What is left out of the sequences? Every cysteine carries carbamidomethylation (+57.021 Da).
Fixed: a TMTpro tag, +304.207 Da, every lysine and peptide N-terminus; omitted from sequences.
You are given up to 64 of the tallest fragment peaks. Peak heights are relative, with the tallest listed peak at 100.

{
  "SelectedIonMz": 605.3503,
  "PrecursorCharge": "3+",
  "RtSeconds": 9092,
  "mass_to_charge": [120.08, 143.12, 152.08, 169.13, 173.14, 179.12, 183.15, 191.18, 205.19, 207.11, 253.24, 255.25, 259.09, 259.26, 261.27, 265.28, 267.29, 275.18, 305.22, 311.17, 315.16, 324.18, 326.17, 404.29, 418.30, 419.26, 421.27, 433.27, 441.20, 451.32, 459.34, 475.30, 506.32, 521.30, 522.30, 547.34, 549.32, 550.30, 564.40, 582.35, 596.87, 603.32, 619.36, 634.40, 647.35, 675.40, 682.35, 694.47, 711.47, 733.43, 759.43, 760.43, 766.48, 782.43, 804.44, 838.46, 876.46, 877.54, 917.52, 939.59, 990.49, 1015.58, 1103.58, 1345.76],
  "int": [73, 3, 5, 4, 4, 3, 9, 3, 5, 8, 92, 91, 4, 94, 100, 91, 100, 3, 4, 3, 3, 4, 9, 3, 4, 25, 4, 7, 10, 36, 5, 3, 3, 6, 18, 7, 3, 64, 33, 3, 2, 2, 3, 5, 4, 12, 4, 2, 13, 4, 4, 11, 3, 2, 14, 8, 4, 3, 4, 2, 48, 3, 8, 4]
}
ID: NMPIDDLFLK (99%)
PTMs: only the fixed ones
Precursor mass error: -0.8 ppm
Matched intensity: 32%
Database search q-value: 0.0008
Protein: Leucine-rich PPR motif-containing protein, mitochondrial (Lrpprc, G3GV47)
Position in protein: 1346-1355
Taxon: Cricetulus griseus
Order taken from the database: none
Interpreted peaks: 120.08 [imm(F)] | 326.17 [int. PID] | 419.26 [b1] | 441.20 [int. PIDD] | 451.32 [y1] | 522.30 [a2] | 550.30 [b2] | 564.40 [y2] | 619.36 [a3] | 647.35 [b3] | 711.47 [y3] | 760.43 [b4] | 939.59 [y5] | 990.49 [b6] | 1103.58 [b7]

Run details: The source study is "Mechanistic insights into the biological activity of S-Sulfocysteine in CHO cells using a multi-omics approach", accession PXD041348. The origin of the sample is Cricetulus griseus. Sample details: run type: fraction series; strain: CHO-K1 GS; material: cells; extract: tryptic peptides, high pH reversed-phase fraction; fraction: fraction 3. Enzyme used for proteolysis: trypsin. The experiment used timsTOF Pro as its mass spectrometer.